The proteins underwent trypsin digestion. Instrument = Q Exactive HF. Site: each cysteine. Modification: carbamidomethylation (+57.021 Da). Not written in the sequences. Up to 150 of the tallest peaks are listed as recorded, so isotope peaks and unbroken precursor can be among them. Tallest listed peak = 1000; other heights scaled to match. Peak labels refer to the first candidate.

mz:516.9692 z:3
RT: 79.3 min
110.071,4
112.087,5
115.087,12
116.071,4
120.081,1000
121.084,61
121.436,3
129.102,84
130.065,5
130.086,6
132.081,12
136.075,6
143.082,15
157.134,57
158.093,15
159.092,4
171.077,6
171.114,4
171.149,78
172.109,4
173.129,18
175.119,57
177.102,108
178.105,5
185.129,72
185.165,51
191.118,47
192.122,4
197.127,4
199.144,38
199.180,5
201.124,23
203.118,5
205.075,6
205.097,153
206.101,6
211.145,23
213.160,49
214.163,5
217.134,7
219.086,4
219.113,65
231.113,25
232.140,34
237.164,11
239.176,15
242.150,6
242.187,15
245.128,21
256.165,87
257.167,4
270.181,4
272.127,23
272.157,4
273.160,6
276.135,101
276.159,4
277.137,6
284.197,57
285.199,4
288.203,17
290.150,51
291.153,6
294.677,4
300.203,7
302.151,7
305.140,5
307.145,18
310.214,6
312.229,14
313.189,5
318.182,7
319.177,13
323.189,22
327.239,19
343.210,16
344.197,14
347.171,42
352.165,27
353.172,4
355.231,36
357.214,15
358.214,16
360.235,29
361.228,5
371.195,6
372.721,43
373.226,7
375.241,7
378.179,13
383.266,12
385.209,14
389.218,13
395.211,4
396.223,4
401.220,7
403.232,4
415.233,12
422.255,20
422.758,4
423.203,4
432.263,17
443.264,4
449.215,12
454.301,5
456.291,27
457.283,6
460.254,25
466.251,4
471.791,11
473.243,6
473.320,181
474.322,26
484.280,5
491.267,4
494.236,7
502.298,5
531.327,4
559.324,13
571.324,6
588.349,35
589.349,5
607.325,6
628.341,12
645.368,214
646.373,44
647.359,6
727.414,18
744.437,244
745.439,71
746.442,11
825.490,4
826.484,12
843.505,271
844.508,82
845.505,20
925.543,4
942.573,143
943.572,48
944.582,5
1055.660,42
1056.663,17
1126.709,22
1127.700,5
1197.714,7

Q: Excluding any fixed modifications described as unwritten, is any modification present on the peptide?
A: Nope.

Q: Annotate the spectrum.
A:
ion	m/z
Imm-R-NH3	112.09
internal-AA-CO	115.09
Imm-F	120.08
Imm-F M+1	121.08
internal-AA	143.08
internal-AL-CO	157.13
y1-NH3	158.09
internal-VV-CO	171.15
y3-NH3++	172.11
y1	175.12
a2	177.10
a2 M+1	178.11
internal-AL	185.13
internal-LV-CO	185.17
internal-FA-CO	191.12
internal-FA-CO M+1	192.12
internal-VV	199.14
b2	205.10
b2 M+1	206.10
internal-LV	213.16
internal-LV M+1	214.16
internal-FA	219.11
y2	232.14
y4++	237.16
internal-LK	242.19
internal-AAL	256.17
internal-AAL M+1	257.17
internal-VGD	272.13
internal-GFA	276.14
internal-GFA M+1	277.14
internal-ALV	284.20
internal-ALV M+1	285.20
internal-FAA	290.15
internal-FAA M+1	291.15
y5++	294.68
internal-LVV	312.23
y6++	323.19
y3-NH3	343.21
internal-GFAA	347.17
b3	352.17
b3 M+1	353.17
internal-DLK	357.21
y3	360.24
internal-VVGD	371.20
y7++	372.72
y7++ M+1	373.23
internal-ALVV	383.27
internal-VGDL	385.21
a4	395.21
internal-FAAL	403.23
y8++	422.26
y8++ M+1	422.76
b4	423.20
y4-NH3	456.29
y9++	471.79
y4	473.32
y4 M+1	474.32
b5	494.24
y5-NH3	571.32
y5	588.35
y5 M+1	589.35
b6	607.33
y6-NH3	628.34
y6	645.37
y6 M+1	646.37
y7-NH3	727.41
y7	744.44
y7 M+1	745.44
y7 M+2	746.44
y8-H2O	825.49
y8-NH3	826.48
y8	843.51
y8 M+1	844.51
y8 M+2	845.51
y9-NH3	925.54
y9	942.57
y9 M+1	943.57
y9 M+2	944.58
y10	1055.66
y10 M+1	1056.66

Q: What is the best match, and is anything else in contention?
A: FGFAALVVVGDLKGR
Estimated confidence: firm, 99%

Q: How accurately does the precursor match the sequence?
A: Theory gives m/z 516.9681; the error is then +2.2 ppm.

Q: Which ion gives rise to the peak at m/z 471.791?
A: Identity of m/z 471.791: y9++ - the last 9 residues (VVVGDLKGR), charge 2+.

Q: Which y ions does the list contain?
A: y1, y2, y3, y4, y5, y6, y7, y8, y9 and y10.